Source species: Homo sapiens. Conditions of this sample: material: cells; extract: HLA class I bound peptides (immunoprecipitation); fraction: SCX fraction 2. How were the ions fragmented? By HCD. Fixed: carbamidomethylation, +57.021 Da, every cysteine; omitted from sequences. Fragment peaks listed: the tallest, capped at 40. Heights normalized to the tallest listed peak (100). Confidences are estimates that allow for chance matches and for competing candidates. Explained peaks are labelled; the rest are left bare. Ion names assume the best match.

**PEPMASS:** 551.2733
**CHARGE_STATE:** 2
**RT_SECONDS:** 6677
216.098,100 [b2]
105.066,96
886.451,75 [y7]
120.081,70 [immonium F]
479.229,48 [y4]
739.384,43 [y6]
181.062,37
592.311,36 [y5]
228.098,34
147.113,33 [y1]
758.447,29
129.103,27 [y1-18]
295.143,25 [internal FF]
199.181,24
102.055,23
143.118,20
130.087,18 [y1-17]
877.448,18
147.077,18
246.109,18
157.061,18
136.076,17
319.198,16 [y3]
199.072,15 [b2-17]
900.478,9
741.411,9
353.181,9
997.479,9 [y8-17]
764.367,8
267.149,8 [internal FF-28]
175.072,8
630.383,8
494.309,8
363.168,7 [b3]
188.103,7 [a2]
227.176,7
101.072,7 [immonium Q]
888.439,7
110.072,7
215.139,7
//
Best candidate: SQFFICTAK (confidence 0.99)
Formula: C50H76N12O14S; Theoretical neutral mass: 1100.5325 Da; Precursor error: -0.4 ppm; Backbone bonds with an ion: 6 of 8; Neutral mass: 1100.532 Da; Order not fixed by the main ion series: S1-Q2, T7-A8